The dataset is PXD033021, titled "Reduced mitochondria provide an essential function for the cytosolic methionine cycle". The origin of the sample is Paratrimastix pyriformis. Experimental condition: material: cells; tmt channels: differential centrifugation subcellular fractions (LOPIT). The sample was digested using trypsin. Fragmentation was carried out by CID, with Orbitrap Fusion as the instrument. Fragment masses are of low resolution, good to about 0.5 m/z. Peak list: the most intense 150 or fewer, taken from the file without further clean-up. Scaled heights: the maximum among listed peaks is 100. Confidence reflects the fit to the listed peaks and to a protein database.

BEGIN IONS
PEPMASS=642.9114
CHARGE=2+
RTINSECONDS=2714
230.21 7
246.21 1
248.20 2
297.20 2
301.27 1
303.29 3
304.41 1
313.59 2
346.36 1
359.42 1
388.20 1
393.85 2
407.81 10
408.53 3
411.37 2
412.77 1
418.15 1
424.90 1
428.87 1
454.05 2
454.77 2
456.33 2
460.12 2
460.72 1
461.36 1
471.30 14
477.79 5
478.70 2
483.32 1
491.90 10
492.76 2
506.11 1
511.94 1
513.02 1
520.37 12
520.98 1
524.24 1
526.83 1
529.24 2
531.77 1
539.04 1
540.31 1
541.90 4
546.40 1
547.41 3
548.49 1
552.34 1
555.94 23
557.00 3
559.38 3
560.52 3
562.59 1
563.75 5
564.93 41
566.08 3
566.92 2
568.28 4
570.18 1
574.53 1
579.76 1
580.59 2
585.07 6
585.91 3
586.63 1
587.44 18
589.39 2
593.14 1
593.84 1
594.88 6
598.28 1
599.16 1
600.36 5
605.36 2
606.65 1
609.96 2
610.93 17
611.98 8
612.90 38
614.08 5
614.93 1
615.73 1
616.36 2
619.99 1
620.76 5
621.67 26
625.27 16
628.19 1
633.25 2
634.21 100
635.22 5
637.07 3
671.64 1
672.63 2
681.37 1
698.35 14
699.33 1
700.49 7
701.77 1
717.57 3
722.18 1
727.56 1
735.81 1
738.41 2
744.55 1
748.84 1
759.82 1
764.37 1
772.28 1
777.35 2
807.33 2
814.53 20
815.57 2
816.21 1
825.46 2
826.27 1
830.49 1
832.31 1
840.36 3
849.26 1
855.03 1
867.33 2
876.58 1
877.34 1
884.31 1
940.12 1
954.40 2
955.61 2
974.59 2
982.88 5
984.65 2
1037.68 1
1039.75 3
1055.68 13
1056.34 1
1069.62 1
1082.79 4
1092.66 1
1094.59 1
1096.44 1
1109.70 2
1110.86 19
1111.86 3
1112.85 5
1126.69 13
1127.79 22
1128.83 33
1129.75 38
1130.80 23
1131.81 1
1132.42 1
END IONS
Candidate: (tmt)-K(tmt)LNPAGAR (secure)
PTMs: a TMT 6/10/11-plex tag on the N-terminus and a TMT 6/10/11-plex tag on K1
Calculated mass: 1283.8079 Da
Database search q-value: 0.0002
Taxon: Paratrimastix pyriformis
Order taken from the database: P4-A5
Marked peaks: y3 303.29, y5 471.30, b5++ 491.90, b6++ 520.37, b7++ 555.94, a1 559.38, y6-NH3 568.28, b1 587.44, p-H2O++ 634.21, y7 698.35, y7 isotope 699.33, b2 700.49, b3 814.53, b3 isotope 815.57, b6 1039.75, b7 1110.86, b7 isotope 1111.86